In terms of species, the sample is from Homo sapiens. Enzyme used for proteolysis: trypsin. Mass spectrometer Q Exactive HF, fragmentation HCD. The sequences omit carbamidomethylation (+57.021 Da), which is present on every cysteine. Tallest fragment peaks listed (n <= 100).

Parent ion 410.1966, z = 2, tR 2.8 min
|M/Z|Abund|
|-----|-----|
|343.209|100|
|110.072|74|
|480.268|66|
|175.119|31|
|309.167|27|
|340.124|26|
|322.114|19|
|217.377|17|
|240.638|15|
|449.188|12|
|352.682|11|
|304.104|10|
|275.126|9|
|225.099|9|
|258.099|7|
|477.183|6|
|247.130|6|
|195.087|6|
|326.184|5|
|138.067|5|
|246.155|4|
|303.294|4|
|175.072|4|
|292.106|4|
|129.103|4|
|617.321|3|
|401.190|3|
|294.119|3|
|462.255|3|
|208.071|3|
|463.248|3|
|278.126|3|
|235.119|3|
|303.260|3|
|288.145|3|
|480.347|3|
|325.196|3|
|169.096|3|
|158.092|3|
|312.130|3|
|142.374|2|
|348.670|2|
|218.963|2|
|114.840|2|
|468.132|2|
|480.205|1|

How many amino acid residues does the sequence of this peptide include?
Its length is 7 residues.

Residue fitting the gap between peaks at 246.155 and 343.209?
The peaks are 97.054 apart, matching proline (P) with residue mass 97.053.

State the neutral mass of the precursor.
The calculation (m/z − 1.00728) × 2 returns 818.379 Da.

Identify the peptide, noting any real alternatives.
DSHHPAR, 0.99

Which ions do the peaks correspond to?
y1 +R	175.119
y2 +A	246.155
y3 +P	343.209
y4 +H	480.268
y4++	240.638
y5 +H	617.321
y5++	309.167
y6++ +S	352.682
b3 +DSH	340.124
b4 +H	477.183
y1-NH3	158.092
y3-H2O	325.196
y3-NH3	326.184
y4-H2O	462.255
b3-H2O	322.114
a2	175.072
a3	312.130
a4	449.188
prec-H2O++	401.190
internal PA	169.096
internal SH	225.099
internal HP	235.119
internal HH-CO	247.130
internal HH	275.126
imm. H	110.072

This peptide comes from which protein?
Myelin basic protein (MBP, P02686), residues 193 to 199.